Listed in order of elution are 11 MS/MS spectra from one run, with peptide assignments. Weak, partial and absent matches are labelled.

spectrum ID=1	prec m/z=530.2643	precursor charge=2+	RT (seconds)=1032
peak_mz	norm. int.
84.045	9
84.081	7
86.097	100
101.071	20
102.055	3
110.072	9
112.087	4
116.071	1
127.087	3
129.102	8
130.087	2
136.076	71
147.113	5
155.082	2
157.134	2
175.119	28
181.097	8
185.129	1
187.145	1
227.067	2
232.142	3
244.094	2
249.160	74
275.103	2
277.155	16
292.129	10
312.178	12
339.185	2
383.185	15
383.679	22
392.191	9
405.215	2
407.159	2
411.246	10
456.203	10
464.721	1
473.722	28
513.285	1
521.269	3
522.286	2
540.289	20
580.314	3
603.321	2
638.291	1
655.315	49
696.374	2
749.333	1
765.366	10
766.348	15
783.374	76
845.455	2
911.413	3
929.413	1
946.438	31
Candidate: no reliable match
Measured neutral mass: 1058.514 Da

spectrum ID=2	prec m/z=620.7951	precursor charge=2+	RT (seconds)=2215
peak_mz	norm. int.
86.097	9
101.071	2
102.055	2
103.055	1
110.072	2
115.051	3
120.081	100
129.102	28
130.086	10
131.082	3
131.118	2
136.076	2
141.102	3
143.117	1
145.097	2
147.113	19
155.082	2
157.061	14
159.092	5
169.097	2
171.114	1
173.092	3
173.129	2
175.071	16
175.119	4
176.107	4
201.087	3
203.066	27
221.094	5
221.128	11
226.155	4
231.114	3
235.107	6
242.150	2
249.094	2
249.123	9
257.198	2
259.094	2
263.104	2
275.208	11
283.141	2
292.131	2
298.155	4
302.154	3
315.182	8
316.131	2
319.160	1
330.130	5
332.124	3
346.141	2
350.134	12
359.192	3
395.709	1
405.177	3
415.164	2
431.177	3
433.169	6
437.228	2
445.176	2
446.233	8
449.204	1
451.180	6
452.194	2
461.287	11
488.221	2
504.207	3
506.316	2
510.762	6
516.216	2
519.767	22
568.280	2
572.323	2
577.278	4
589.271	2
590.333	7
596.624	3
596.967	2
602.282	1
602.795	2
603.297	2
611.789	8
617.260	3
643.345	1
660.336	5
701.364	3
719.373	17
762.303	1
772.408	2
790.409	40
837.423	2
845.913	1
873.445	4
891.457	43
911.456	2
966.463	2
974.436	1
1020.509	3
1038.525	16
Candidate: not identified
Measured neutral mass: 1239.576 Da

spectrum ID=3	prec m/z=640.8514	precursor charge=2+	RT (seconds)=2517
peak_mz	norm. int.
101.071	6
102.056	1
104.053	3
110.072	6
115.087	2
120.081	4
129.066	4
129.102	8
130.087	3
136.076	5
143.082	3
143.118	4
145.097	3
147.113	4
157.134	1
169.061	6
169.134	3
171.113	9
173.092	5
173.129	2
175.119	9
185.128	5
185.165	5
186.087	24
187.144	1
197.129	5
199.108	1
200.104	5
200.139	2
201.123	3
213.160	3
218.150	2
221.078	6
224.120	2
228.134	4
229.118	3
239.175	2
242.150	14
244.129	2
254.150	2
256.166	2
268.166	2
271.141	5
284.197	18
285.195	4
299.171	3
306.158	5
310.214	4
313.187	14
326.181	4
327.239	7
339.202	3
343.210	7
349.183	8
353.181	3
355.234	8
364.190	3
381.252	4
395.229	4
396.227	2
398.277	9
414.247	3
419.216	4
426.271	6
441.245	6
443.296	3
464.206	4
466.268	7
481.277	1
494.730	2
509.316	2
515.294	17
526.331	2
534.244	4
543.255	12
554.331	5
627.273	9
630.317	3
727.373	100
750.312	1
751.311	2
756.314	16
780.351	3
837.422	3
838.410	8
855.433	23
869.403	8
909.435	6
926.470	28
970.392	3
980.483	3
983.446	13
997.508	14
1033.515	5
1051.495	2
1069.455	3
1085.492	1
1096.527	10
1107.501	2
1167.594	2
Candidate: LGLAAQPDTAPAR
Estimated confidence: 0.99
Next best: -
Mass error: -0.2 ppm | Source protein: tRNA (Adenosine(37)-N6)-threonylcarbamoyltransferase complex dimerization subunit type 1 TsaB (tsaB, A0ABX6EFV8) | Measured neutral mass: 1279.688 Da
Identified fragments:
  101.071 imm Q
  115.087 AA-28 internal
  143.082 AA internal
  143.118 a2
  145.097 TA-28 internal
  157.134 LA-28 internal
  171.113 b2
  173.092 TA internal
  175.119 y1
  185.128 LA internal
  200.104 AQ internal
  242.150 GLA internal
  256.166 LAA internal
  271.141 AAQ internal
  284.197 b3
  313.187 GLAA internal
  326.181 y3-17
  327.239 a4
  343.210 y3
  355.234 b4
  364.190 y7^2+
  398.277 a5
  414.247 y4
  419.216 y8-18^2+
  426.271 b5
  515.294 y5
  554.331 b6
  630.317 y6
  727.373 y7
  837.422 y8-18
  838.410 y8-17
  855.433 y8
  909.435 y9-17
  926.470 y9
  980.483 y10-17
  997.508 y10

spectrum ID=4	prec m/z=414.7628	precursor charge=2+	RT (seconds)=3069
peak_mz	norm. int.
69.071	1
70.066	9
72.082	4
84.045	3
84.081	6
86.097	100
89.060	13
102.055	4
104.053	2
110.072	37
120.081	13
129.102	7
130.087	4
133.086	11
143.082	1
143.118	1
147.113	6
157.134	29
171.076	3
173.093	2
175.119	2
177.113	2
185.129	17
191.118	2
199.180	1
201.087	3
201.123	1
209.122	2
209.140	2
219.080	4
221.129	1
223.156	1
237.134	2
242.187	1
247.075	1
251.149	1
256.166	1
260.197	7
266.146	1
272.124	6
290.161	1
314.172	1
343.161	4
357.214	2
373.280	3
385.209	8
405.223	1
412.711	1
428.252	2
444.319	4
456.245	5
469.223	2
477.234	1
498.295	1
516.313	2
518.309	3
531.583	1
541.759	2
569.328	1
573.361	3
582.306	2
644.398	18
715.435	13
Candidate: none found
Measured neutral mass: 827.511 Da

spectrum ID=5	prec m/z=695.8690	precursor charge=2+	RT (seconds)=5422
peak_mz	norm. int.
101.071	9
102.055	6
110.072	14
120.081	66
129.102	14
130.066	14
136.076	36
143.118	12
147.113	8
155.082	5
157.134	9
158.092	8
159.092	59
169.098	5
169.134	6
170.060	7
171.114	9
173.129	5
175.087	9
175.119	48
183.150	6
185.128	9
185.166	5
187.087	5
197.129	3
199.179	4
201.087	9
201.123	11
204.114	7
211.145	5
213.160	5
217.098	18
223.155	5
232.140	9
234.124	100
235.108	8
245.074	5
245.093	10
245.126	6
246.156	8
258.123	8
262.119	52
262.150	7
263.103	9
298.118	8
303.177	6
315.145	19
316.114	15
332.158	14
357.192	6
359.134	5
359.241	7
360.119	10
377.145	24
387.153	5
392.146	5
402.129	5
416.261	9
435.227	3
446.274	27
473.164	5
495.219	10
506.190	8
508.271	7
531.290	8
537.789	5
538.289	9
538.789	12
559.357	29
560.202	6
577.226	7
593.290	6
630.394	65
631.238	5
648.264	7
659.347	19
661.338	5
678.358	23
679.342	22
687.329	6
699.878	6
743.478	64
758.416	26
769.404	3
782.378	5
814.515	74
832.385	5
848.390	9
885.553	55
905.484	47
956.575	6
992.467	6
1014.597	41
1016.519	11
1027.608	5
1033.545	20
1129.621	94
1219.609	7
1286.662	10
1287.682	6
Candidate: VAWQFVQDLAGR as its M+1 isotope
Estimated confidence: 0.99
Next best: -
Measured neutral mass: 1389.723 Da (M+1 peak)
Identified fragments:
  101.071 imm Q
  120.081 imm F
  143.118 a2
  158.092 y1-17
  159.092 imm W
  171.114 b2
  175.119 y1
  232.140 y2
  303.177 y3
  357.192 b3
  416.261 y4
  508.271 y9-18^2+
  531.290 y5
  659.347 y6
  758.416 y7
  905.484 y8
  1016.519 y9-17
  1033.545 y9

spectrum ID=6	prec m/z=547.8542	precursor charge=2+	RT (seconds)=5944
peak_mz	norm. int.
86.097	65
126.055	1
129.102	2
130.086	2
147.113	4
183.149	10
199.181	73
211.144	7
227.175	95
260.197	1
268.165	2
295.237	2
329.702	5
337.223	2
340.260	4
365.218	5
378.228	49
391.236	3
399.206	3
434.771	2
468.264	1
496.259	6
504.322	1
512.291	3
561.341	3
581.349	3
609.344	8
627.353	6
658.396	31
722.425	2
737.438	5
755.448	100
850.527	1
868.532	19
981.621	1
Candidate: LLLPPGLMLK
Estimated confidence: 0.99
Next best: -
Mass error: +0.5 ppm | Measured neutral mass: 1093.694 Da
Identified fragments:
  86.097 imm L/I
  129.102 y1-18
  130.086 y1-17
  147.113 y1
  183.149 LP-28 internal
  199.181 a2
  211.144 LP internal
  227.175 b2
  260.197 y2
  268.165 PGL internal
  329.702 y6^2+
  340.260 b3
  365.218 LPPG internal
  378.228 y7^2+
  391.236 y3
  399.206 PGLM internal
  434.771 y8^2+
  496.259 PPGLM internal
  504.322 y4
  512.291 PGLML internal
  561.341 y5
  609.344 PPGLML internal
  658.396 y6
  755.448 y7
  868.532 y8
  981.621 y9

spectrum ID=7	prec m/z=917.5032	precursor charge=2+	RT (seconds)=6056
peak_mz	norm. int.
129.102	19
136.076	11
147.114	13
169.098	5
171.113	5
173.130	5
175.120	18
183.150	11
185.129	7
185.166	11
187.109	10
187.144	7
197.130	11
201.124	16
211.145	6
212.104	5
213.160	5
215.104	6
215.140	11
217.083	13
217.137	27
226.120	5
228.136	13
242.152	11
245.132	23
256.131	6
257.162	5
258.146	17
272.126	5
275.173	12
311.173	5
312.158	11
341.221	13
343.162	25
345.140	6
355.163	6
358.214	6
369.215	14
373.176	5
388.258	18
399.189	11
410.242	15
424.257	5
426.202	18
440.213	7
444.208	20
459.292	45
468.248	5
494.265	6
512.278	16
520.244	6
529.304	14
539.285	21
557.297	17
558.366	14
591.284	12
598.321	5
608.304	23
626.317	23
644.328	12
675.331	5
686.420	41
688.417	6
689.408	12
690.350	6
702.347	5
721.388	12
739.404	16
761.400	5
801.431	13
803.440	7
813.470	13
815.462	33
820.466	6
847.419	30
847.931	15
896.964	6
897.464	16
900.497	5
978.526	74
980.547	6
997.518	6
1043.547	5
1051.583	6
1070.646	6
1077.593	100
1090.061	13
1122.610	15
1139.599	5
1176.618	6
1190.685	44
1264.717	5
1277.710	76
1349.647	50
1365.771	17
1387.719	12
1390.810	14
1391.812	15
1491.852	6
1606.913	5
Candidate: AGVDTLSIVYEGAVALQK
Estimated confidence: 0.99
Next best: -
Mass error: +1.9 ppm | Measured neutral mass: 1832.992 Da
Identified fragments:
  129.102 y1-18
  136.076 imm Y
  147.114 y1
  171.113 AV internal
  173.130 LS-28 internal
  185.129 AL internal
  185.166 IV-28 internal
  187.109 VD-28 internal
  187.144 TL-28 internal
  197.130 TL-18 internal
  201.124 LS internal
  213.160 IV internal
  215.104 VD internal
  215.140 TL internal
  217.083 DT internal
  228.136 b3
  242.152 LQ internal
  257.162 y2-18
  258.146 y2-17
  272.126 GVD internal
  275.173 y2
  343.162 b4
  373.176 GVDT internal
  388.258 y3
  426.202 b5-18
  444.208 b5
  459.292 y4
  529.304 a6
  539.285 b6-18
  557.297 b6
  558.366 y5
  626.317 b7-18
  644.328 b7
  686.420 y7
  739.404 b8-18
  815.462 y8
  978.526 y9
  1077.593 y10
  1190.685 y11
  1277.710 y12
  1390.810 y13
  1391.812 y13 isotope
  1491.852 y14

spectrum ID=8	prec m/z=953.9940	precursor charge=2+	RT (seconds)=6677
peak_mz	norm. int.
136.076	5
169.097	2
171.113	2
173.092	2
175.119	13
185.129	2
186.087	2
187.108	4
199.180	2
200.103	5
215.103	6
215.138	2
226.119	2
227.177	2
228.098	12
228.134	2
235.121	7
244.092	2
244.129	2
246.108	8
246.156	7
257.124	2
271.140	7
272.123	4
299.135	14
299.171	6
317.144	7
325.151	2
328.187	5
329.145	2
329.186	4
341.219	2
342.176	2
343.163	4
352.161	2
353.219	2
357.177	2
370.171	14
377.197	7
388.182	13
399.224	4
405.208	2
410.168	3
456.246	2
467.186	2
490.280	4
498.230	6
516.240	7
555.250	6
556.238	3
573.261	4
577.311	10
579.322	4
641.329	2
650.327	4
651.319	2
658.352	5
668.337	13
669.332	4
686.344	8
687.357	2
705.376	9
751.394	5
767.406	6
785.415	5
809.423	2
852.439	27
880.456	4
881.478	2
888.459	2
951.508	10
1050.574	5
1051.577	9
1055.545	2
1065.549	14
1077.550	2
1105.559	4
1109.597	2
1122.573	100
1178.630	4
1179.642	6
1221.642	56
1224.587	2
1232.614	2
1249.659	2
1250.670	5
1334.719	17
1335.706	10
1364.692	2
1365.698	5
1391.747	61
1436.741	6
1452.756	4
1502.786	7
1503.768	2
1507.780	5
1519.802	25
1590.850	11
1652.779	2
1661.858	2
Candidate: unassigned
Measured neutral mass: 1905.973 Da

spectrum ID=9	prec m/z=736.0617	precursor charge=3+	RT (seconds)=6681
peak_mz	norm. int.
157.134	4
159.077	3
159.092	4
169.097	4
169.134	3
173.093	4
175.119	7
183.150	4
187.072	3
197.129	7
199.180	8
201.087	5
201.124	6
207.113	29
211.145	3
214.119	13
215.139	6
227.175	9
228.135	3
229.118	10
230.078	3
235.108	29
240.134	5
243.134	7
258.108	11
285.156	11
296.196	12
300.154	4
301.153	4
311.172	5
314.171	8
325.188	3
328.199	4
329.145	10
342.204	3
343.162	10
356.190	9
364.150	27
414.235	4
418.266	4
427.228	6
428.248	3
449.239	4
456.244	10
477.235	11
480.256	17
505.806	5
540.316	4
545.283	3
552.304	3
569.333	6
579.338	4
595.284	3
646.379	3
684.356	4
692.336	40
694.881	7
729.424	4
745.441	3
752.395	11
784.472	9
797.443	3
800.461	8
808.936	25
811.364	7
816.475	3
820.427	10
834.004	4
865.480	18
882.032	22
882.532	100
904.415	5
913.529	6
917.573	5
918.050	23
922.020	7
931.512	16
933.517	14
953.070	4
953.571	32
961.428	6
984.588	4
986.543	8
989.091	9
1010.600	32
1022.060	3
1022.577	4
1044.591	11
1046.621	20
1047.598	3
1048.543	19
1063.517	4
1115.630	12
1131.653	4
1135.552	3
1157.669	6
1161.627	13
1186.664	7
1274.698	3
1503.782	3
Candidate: no reliable match
Measured neutral mass: 2205.163 Da

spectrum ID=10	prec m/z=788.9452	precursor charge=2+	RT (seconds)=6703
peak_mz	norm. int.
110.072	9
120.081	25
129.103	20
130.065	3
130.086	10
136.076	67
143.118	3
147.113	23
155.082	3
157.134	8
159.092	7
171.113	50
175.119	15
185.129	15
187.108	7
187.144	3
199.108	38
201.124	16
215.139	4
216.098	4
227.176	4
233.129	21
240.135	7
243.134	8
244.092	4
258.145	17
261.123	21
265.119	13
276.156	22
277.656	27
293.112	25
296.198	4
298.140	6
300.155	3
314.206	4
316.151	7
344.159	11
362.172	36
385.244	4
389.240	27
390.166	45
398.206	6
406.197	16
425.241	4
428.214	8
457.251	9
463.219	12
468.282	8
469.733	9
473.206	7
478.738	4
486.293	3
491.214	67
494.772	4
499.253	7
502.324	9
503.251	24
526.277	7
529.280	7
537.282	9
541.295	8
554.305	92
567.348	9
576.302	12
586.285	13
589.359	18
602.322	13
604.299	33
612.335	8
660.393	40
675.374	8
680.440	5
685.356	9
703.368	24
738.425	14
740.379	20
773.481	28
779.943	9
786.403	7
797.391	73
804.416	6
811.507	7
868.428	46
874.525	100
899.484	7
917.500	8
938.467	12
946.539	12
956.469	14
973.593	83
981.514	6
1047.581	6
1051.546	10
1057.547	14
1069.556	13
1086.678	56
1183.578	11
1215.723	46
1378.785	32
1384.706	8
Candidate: unidentified
Measured neutral mass: 1575.876 Da

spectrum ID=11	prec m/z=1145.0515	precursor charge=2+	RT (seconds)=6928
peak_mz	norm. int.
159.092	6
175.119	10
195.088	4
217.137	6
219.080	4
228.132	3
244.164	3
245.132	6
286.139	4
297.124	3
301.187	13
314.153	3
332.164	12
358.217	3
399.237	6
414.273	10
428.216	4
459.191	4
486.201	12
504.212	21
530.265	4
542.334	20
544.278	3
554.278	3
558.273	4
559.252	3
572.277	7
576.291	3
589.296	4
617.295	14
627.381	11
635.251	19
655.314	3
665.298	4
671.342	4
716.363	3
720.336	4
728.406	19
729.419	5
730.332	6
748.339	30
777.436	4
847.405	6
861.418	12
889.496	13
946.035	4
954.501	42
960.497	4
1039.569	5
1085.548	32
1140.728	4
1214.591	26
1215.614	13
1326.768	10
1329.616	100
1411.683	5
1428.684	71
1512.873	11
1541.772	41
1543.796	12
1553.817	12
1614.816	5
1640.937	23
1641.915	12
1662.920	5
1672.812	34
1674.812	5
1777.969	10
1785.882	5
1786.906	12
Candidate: no reliable match
Measured neutral mass: 2288.088 Da

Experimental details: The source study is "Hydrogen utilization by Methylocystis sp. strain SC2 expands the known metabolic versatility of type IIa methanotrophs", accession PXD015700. Taxon: Methylocystis hydrogenophila. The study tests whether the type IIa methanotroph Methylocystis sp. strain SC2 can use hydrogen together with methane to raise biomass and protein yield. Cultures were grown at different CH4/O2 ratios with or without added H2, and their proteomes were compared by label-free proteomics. Sample conditions: strain: SC2; material: cells. Digestion protease: trypsin. The mass spectrometer used for acquisition was Q Exactive.